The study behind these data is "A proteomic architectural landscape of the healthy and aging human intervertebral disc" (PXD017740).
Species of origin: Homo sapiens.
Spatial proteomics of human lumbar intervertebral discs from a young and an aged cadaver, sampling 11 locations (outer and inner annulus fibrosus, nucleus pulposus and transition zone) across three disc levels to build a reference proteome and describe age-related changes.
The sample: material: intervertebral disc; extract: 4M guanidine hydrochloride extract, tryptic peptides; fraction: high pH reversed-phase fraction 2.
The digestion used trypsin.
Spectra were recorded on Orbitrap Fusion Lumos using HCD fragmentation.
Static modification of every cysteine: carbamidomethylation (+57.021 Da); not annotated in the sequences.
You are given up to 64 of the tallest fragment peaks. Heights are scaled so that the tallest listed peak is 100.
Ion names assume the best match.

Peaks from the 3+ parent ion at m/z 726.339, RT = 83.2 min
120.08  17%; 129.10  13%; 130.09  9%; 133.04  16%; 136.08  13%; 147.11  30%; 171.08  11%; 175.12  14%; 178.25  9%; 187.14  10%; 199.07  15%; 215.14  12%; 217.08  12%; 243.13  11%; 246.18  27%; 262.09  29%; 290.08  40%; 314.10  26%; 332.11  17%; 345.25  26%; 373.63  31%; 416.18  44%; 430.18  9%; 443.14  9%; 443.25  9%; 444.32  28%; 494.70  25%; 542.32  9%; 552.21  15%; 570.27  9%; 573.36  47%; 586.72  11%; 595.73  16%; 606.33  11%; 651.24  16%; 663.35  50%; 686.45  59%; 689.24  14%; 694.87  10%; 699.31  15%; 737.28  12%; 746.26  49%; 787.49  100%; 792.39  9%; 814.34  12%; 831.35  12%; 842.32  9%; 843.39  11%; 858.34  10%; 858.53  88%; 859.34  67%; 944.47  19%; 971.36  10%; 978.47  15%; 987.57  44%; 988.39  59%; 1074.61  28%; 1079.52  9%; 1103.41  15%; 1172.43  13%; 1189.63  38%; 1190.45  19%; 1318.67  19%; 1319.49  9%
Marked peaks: 129.10: y(1)-18 | 130.09: y(1)-17 | 133.04: a(1) | 147.11: y(1) | 187.14: int(TL-28) | 199.07: int(SE-18) | 215.14: int(TL) | 217.08: int(SE) | 243.13: int(IE) | 246.18: y(2) | 262.09: a(2) | 290.08: b(2) | 314.10: int(EDS-18) | 332.11: int(EDS) | 345.25: y(3) | 373.63: b(6)(2+) | 430.18: b(7)(2+) | 443.25: int(TLEV) | 444.32: y(4) | 494.70: b(8)(2+) | 552.21: b(9)(2+) | 573.36: y(5) | 586.72: b(10)-18(2+) | 595.73: b(10)(2+) | 651.24: b(11)-18(2+) | 686.45: y(6) | 689.24: b(5) | 737.28: b(13)-18(2+) | 746.26: b(6) | 787.49: y(7) | 831.35: a(7) | 858.34: b(15)-18(2+) | 858.53: y(8) | 859.34: b(7) | 944.47: y(17)(2+) | 987.57: y(9) | 988.39: b(8) | 1074.61: y(10) | 1103.41: b(9) | 1172.43: b(10)-18 | 1189.63: y(11) | 1190.45: b(10) | 1318.67: y(12) | 1319.49: b(11)
Plausible peptides:
* CEVM[Dioxidation]HGIEDSEATLEVVVK (fairly confident, 85%)
Elemental formula: C90H149N23O35S2
Share of listed intensity explained: 80%
Protein match: Aggrecan core protein (ACAN, P16112)
Protein's organism: Homo sapiens
Residues whose order the peaks leave open: C1-E2, V3-H5